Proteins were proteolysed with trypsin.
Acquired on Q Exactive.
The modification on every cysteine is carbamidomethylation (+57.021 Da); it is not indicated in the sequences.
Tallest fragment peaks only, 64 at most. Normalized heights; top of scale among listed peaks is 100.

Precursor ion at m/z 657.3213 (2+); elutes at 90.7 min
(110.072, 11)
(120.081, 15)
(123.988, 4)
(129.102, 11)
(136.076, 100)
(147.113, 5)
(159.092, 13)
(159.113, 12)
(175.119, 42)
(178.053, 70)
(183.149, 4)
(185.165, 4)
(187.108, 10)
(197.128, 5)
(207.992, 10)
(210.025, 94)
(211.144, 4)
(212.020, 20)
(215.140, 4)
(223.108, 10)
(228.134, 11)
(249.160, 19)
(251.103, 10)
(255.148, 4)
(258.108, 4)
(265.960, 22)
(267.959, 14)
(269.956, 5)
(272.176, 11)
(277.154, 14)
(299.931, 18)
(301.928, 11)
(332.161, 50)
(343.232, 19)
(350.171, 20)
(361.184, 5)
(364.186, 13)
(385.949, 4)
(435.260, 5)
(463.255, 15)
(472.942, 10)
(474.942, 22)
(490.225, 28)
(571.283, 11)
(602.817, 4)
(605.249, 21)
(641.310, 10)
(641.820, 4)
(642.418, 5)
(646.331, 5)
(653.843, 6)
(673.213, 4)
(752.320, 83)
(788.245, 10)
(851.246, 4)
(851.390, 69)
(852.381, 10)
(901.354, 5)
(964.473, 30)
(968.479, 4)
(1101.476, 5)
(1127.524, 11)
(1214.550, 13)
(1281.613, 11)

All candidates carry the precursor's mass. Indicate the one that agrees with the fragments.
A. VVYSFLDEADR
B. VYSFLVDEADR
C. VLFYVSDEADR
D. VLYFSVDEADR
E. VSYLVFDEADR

Best fit: E
Matching the b and y ions to the spectrum gives 5 for A, 7 for B, 6 for C, 6 for D and 11 for E.

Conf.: 0.99
Fragment matches: [(136.08, "imm. Y"), (752.32, "y6+"), (851.39, "y7+"), (332.16, "b3-H2O+"), (175.12, "y1+"), (964.47, "y8+"), (490.23, "y4+"), (605.25, "y5+"), (350.17, "b3+"), (249.16, "YL-CO internal"), (463.26, "b4+"), (120.08, "imm. F"), (277.15, "YL internal"), (364.19, "SYL internal"), (159.11, "a2+"), (1127.52, "y9+"), (251.10, "SY internal"), (187.11, "b2+"), (223.11, "SY-CO internal"), (435.26, "a4+"), (361.18, "y3+")]